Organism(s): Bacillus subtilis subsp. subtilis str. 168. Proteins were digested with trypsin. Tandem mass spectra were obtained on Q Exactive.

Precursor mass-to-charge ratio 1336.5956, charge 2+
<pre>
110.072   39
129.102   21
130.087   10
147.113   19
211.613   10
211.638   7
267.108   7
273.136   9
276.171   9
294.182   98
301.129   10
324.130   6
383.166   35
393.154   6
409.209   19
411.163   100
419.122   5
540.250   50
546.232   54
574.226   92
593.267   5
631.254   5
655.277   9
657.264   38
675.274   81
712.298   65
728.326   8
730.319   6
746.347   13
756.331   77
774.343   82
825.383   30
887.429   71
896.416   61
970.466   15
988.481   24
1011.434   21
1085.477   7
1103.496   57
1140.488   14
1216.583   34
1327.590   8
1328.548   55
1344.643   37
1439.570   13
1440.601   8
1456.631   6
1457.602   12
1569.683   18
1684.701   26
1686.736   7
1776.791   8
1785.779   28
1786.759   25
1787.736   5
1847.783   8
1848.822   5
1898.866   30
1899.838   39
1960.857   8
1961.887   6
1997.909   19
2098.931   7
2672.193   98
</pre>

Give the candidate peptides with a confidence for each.
1) SGEHYTVLTDIQGMEDALGDMDFK	firm, 99%

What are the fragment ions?
y1 +K (147.113); y2 +F (294.182); y3 +D (409.209); y4 +M (540.250); y5 +D (655.277); y6 +G (712.298); y7 +L (825.383); y8 +A (896.416); y9 +D (1011.434); y10 +E (1140.488); y12 +GM (1328.548); y13 +Q (1456.631); y14 +I (1569.683); y15 +D (1684.701); y16 +T (1785.779); y17 +L (1898.866); y18 +V (1997.909); b4 (411.163); b5 +Y (574.226); b6 +T (675.274); b7 +V (774.343); b8 +L (887.429); b9 +T (988.481); b10 +D (1103.496); b11 +I (1216.583); b12 +Q (1344.643); b16 (1776.791); b17 +A (1847.783); y1-H2O (129.102); y1-NH3 (130.087); y2-H2O (276.171); y13-NH3 (1439.570); b4-H2O (393.154); b6-H2O (657.264); b7-H2O (756.331); b9-H2O (970.466); b10-H2O (1085.477); a4 (383.166); a5 (546.232); a7 (746.347); precursor-H2O^2+ (1327.590); precursor (2672.193); internal EH (267.108); internal HY-CO (273.136); internal HY (301.129); internal GEH (324.130); internal GDMD (419.122); imm H (110.072)

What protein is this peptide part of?
Polyribonucleotide nucleotidyltransferase (pnp, P50849), residues 472 to 495.

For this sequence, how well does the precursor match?
Taking 1336.5964 as the calculated m/z, the error equals -0.6 ppm.